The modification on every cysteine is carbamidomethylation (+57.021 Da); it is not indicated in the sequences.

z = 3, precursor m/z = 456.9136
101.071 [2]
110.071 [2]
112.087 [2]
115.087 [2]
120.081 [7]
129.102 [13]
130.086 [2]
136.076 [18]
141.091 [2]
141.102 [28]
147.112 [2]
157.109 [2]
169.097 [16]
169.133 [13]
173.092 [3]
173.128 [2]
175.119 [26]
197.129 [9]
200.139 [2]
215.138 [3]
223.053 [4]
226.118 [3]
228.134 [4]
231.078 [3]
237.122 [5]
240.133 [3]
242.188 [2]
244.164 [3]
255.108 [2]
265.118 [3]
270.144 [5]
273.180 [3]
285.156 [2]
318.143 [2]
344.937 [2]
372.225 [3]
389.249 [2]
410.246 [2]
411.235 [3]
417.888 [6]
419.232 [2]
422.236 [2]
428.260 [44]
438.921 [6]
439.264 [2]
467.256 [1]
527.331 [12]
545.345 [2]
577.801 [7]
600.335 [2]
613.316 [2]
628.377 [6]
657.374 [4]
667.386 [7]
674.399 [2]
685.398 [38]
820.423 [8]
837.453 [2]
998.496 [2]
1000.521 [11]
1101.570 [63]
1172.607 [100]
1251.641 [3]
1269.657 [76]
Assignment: VPATYYETLRR
Posterior probability: 99%
Modified residues: none
Chemical formula: C62H97N17O18
Theoretical neutral mass: 1367.7197 Da
Error: -0.6 ppm
Share of listed intensity explained: 65%
Bonds covered: 8 of 10
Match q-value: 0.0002
Interpreted peaks:
* 112.087 = imm R-NH3
* 136.076 = imm Y
* 141.102 = internal PA-CO
* 157.109 = y1-H2O
* 169.097 = internal PA
* 169.133 = a2
* 173.092 = internal AT
* 175.119 = y1
* 197.129 = b2
* 215.138 = internal TL
* 237.122 = internal TY-CO
* 265.118 = internal TY
* 270.144 = internal PAT
* 273.180 = y4²⁺
* 419.232 = y6²⁺
* 577.801 = y9-H2O²⁺
* 657.374 = y5-NH3
* 674.399 = y5
* 837.453 = y6
* 1000.521 = y7
* 1101.570 = y8
* 1172.607 = y9
* 1251.641 = y10-H2O
* 1269.657 = y10

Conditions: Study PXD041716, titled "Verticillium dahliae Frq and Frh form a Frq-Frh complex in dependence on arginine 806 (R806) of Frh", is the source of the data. Organism of origin: Verticillium dahliae JR2. Sample conditions: strain: JR2; material: mycelium; medium: simulated xylem medium; time: 2 days; extract: GFP pull-down eluate. Digest: trypsin. Instrument for these spectra: Q Exactive HF. Peaks come from MaxQuant's processed lists, in which most multiply charged fragments are given as 1+.